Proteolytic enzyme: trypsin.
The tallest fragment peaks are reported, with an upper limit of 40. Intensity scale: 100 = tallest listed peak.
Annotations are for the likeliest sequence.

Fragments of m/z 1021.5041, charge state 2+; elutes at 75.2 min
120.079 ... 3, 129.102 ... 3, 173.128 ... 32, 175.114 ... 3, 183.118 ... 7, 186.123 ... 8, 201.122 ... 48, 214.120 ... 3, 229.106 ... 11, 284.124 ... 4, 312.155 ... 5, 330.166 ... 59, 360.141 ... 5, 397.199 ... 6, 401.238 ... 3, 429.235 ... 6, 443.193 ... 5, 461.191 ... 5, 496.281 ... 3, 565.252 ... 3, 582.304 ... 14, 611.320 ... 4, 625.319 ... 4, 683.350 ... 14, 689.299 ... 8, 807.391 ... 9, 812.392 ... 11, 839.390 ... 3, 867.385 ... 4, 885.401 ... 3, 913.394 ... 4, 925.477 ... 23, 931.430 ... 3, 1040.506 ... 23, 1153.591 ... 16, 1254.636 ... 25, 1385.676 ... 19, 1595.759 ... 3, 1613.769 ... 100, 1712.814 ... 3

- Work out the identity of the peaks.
  y4 582.304 | y5 +T 683.350 | y6 +E 812.392 | y7 +L 925.477 | y8 +D 1040.506 | y9 +L 1153.591 | y10 +T 1254.636 | y11 +M 1385.676 | y13 +PM 1613.769 | y13^2+ 807.391 | b2 +TV 201.122 | b3 +E 330.166 | b4 +V 429.235 | y13-18 1595.759 | b3-18 312.155 | a2 173.128 | a4 401.238 | PMM internal 360.141 | PMMT internal 461.191 | PMMTLD internal 689.299 | Imm-F 120.079

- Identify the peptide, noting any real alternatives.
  {"TVEVPMMTLDLETPYFR": 0.99}

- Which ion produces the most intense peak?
  For m/z 1613.769, the assignment is y13: the last 13 residues (PMMTLDLETPYFR), charge 1+.